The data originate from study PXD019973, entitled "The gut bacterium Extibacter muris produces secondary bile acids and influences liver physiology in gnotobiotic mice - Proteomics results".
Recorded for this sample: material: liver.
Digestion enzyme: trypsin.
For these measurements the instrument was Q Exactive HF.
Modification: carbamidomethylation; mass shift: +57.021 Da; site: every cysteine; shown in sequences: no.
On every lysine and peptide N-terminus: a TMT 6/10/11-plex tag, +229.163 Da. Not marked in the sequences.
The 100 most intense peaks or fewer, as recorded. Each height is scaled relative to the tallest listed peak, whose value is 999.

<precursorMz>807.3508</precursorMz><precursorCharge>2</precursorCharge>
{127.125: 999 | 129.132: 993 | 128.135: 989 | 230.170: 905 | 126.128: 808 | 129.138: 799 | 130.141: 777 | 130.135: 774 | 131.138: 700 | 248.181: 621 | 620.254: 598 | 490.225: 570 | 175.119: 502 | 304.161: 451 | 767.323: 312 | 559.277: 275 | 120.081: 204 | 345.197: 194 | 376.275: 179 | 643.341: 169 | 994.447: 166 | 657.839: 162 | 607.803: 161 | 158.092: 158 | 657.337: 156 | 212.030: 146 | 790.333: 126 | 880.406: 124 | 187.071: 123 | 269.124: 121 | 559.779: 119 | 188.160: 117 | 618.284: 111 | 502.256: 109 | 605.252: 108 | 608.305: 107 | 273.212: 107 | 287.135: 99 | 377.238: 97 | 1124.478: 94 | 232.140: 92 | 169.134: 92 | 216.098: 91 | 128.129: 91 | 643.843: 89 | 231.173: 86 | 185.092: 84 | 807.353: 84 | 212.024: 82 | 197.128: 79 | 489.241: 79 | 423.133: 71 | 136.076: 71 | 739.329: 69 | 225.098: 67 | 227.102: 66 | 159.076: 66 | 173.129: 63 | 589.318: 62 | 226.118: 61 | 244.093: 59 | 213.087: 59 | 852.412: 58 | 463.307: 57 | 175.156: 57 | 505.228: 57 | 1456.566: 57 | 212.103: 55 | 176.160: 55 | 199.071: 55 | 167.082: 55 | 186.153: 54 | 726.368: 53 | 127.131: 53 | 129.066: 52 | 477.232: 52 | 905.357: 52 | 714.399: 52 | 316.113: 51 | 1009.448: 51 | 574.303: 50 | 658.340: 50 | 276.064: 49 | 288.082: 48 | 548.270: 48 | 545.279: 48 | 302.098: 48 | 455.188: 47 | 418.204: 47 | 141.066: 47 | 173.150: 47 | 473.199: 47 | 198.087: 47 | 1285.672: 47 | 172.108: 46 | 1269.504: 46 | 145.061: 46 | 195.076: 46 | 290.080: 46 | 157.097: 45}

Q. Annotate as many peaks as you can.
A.
- reporter, 127.125
- reporter, 129.132
- reporter, 128.135
- tag ion, 230.170
- reporter, 126.128
- reporter, 129.138
- reporter, 130.141
- reporter, 130.135
- reporter, 131.138
- b3, 620.254
- y4, 490.225
- y1, 175.119
- y2, 304.161
- b4, 767.323
- imm. F, 120.081
- b1, 345.197
- y8, 994.447
- y1-NH3, 158.092
- b5, 880.406
- y5, 605.252
- y2-NH3, 287.135
- b7, 1124.478
- reporter, 128.129
- tag ion M+1, 231.173
- precursor^2, 807.353
- internal CDF, 423.133
- a4, 739.329
- a5, 852.412
- b2, 505.228
- reporter, 127.131
- a2, 477.232
- internal GEE, 316.113
- b6, 1009.448
- internal EDG, 302.098
- y4-NH3, 473.199
- y10, 1269.504

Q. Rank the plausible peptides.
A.
  DCDFLEDGEER, 0.99

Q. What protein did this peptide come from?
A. Neutrophilic granule protein (Ngp, O08692), residues 86 to 96.